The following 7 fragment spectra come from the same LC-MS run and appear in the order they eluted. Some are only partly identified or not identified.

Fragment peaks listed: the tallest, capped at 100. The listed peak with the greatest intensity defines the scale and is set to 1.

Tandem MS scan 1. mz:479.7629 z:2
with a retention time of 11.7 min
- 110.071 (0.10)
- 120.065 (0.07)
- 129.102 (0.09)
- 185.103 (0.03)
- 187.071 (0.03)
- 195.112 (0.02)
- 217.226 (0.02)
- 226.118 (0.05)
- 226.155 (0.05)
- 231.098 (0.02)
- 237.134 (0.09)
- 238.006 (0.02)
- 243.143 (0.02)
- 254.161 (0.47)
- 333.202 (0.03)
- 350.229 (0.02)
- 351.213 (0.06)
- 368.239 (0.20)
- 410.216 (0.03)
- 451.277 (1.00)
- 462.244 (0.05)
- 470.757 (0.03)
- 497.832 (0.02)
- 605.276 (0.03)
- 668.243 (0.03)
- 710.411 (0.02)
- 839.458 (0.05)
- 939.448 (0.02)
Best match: KPKPTTGET
Est. probability: 0.80
Other contenders: other, probability 0.20
Peak identities: 120.065 y1, 226.155 b2, 839.458 b8, 605.276 y6, 470.757 p-H2O^2, 710.411 b7, 231.098 y2-H2O

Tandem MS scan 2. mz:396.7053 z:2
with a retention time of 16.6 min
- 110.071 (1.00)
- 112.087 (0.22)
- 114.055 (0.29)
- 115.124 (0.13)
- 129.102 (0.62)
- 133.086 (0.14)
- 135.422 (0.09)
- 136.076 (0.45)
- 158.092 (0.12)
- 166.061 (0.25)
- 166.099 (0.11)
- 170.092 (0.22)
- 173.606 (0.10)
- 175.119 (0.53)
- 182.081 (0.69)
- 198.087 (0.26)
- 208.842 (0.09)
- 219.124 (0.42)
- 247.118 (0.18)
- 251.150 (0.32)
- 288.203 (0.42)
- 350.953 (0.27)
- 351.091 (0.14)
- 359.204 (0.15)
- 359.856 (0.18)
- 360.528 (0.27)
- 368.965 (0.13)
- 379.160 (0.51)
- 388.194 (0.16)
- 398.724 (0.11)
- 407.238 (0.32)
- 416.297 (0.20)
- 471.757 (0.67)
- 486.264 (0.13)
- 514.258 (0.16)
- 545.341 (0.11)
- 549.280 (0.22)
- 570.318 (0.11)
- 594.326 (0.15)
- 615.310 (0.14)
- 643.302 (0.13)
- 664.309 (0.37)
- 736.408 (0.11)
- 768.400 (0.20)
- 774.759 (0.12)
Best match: no reliable match

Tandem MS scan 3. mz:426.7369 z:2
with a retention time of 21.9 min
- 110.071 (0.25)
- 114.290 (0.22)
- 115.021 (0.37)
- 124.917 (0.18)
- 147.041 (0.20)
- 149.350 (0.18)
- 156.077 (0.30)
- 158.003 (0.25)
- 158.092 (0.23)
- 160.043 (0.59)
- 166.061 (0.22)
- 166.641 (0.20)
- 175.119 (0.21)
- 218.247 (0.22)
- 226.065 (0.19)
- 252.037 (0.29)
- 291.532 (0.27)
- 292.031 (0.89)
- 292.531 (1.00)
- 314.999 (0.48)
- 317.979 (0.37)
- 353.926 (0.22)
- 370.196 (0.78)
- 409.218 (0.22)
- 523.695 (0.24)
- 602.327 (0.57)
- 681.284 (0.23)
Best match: not identified

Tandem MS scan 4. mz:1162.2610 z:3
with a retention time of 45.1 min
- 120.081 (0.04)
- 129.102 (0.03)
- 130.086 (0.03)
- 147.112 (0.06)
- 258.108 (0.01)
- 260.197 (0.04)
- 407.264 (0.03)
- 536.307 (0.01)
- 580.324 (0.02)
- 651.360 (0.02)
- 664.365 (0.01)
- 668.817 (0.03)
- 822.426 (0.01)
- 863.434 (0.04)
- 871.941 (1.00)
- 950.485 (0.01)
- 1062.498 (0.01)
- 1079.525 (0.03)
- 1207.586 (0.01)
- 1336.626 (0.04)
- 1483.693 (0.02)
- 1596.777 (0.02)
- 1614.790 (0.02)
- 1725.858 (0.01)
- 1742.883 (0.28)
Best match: not identified

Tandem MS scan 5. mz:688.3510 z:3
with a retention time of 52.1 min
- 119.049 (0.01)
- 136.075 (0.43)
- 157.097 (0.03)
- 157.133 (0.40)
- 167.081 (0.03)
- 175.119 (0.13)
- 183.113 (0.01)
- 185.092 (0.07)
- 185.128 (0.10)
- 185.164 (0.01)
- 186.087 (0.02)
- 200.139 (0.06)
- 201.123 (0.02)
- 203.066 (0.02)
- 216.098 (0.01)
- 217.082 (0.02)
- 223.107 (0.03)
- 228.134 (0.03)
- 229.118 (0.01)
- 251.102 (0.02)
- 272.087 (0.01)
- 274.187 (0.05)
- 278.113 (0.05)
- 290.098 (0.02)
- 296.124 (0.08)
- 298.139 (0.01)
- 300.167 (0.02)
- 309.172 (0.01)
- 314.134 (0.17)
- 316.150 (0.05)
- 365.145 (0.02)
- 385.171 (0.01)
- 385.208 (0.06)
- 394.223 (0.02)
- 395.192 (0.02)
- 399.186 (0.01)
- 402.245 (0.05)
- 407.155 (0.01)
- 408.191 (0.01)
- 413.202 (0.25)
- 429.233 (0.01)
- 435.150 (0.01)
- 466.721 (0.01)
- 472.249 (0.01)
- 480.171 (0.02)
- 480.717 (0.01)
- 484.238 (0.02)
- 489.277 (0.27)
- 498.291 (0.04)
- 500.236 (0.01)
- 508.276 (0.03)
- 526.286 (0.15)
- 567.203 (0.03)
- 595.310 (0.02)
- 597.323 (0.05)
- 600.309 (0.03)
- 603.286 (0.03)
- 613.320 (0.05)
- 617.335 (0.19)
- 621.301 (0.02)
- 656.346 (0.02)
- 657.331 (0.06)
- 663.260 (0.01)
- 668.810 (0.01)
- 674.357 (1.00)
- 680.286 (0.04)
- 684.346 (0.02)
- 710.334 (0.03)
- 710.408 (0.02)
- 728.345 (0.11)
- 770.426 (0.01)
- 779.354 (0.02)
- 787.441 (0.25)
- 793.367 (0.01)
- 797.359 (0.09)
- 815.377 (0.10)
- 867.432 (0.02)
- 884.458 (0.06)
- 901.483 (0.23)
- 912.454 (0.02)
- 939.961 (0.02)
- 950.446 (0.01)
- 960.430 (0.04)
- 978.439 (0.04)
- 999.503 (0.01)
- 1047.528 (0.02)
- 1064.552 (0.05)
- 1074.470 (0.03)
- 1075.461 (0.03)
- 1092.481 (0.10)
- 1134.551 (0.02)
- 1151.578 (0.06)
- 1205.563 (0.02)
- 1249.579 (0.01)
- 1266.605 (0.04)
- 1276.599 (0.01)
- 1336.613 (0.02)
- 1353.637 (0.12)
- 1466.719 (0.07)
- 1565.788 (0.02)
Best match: no peptide assigned

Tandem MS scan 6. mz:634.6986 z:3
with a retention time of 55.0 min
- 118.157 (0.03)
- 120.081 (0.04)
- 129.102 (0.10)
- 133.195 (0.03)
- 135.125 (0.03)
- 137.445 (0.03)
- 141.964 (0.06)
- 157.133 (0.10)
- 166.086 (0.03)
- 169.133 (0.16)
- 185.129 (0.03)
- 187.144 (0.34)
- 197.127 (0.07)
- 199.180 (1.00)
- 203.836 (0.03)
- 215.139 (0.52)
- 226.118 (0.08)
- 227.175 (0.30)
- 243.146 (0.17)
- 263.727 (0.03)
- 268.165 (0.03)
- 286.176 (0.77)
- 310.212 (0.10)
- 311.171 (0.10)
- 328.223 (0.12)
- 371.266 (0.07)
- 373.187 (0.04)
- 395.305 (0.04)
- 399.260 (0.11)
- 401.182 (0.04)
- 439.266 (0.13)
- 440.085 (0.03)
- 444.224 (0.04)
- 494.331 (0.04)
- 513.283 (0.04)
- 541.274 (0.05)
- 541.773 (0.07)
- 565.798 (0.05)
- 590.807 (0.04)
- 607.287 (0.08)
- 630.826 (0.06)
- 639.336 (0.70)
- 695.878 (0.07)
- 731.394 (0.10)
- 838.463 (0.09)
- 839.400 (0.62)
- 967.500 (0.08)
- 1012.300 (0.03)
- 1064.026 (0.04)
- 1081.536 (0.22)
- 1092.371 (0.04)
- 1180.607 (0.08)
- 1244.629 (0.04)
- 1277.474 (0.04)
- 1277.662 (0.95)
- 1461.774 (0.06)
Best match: none found

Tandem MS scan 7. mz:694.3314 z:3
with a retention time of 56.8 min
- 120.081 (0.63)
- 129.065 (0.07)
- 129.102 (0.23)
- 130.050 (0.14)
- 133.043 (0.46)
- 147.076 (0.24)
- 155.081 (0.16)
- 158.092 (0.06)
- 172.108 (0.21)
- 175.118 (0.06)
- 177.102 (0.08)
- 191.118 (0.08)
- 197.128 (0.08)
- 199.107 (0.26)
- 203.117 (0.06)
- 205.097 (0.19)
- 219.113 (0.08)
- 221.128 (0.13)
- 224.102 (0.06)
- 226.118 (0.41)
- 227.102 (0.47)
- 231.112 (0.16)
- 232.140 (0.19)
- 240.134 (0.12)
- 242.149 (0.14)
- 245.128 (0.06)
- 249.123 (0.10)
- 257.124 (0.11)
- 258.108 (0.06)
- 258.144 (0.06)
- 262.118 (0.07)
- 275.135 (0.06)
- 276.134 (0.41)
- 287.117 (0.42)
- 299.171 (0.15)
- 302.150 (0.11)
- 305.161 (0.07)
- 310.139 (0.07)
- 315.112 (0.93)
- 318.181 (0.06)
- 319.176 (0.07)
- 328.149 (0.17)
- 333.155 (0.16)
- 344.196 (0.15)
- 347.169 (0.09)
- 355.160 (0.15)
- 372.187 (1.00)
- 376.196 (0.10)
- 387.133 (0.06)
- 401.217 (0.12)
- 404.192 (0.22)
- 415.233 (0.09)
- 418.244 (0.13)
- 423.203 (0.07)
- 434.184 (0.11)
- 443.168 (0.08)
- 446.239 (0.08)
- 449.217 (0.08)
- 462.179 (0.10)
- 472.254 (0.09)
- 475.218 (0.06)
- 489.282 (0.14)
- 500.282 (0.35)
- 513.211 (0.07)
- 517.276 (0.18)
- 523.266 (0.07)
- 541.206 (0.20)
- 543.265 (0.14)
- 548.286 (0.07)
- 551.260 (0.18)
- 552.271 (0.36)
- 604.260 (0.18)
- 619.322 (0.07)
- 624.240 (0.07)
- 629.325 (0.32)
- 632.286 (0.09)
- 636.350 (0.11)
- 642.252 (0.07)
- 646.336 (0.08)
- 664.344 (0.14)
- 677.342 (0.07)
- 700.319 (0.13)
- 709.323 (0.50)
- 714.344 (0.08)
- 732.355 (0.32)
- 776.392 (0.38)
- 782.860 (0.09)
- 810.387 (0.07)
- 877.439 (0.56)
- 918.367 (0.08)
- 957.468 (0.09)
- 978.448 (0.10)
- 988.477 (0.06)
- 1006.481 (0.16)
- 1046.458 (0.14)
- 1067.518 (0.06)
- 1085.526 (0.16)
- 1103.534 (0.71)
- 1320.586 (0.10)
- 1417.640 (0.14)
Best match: not identified

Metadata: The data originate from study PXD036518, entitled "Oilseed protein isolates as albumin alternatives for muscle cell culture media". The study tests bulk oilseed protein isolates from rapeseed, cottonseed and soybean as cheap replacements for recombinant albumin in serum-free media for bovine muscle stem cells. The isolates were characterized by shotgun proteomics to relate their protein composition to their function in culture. Sample conditions: organism: Glycine max; material: soybean protein isolate; extract: alkaline extraction, acid precipitation, soluble at pH 7.2, ultrafiltration 3 kDa. Proteins were digested with trypsin. The fragmentation method was HCD, and the measurements were made on Orbitrap Exploris 480.